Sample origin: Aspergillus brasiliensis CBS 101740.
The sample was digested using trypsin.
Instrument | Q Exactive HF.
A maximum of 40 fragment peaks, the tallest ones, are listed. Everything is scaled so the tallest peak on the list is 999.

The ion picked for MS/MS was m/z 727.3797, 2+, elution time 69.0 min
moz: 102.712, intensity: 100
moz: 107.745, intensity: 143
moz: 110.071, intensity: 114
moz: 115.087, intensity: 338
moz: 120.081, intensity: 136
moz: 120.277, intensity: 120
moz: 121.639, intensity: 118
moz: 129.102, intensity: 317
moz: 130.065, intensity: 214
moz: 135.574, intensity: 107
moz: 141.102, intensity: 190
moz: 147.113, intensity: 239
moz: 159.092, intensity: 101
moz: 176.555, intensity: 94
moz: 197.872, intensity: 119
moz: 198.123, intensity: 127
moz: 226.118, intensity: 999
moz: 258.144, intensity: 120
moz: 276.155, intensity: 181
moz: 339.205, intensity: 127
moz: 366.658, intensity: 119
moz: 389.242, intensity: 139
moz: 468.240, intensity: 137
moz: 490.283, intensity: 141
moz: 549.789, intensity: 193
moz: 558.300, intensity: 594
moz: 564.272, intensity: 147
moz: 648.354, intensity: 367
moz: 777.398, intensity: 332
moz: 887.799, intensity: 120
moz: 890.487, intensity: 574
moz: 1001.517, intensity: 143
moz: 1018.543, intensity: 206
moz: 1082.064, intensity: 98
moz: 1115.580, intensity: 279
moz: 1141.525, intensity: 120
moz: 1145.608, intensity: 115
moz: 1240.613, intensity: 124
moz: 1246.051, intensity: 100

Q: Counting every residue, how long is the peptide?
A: Its length is 13 residues.

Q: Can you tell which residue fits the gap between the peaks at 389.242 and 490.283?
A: A residue mass of 101.048, that of threonine (T), matches the observed gap of 101.041.

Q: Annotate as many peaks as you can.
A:
* 129.10 = y1-18
* 147.11 = y1
* 198.12 = int(PQ-28)
* 226.12 = int(PQ)
* 258.14 = y2-18
* 276.16 = y2
* 339.21 = int(LPQ)
* 389.24 = y3
* 490.28 = y4
* 549.79 = y10-17(2+)
* 558.30 = y10(2+)
* 564.27 = b5
* 648.35 = y6
* 777.40 = y7
* 890.49 = y8
* 1001.52 = y9-17
* 1018.54 = y9
* 1115.58 = y10

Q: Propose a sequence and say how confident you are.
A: (-17.03)-QNLPQLEASTIEK, 0.99

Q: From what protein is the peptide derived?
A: Transketolase (ASPBRDRAFT_194499, A0A1L9UPI5), residues 528 to 540.